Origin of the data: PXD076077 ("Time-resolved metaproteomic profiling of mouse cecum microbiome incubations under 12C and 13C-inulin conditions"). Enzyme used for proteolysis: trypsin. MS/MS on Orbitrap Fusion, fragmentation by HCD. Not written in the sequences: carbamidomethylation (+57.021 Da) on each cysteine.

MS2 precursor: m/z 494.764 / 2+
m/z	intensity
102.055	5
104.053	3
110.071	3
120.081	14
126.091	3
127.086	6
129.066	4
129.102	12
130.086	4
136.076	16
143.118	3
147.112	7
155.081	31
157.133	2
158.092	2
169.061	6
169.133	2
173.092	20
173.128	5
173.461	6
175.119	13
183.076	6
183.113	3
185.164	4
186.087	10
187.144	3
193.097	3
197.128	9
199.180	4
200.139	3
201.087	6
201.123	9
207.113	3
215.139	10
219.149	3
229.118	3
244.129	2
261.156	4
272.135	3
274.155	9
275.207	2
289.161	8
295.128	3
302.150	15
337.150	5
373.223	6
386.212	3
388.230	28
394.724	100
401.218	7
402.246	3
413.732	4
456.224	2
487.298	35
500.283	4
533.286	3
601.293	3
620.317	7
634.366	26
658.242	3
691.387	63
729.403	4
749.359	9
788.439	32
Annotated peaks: 394.724 is y7(2+); 691.387 is y6; 487.298 is y4; 788.439 is y7; 155.081 is internal PG; 388.230 is y3; 634.366 is y5; 173.092 is a2; 302.150 is internal PGF; 120.081 is imm. F; 175.119 is y1; 289.161 is y2; 401.218 is internal PGFV; 183.076 is b2-18; 127.086 is internal PG-28; 201.087 is b2; 102.055 is a1; 337.150 is b4-18; 500.283 is internal PGFVV; 272.135 is y2-17; 601.293 is b6; 386.212 is y7-17(2+); 158.092 is y1-17
Proposed peptide: EAPGFVVNR
P(correct): 0.99
Modifications: none
Monoisotopic mass: 987.5138 Da
Intensity explained: 68%
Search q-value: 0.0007
Residues the ladder does not order: E1-A2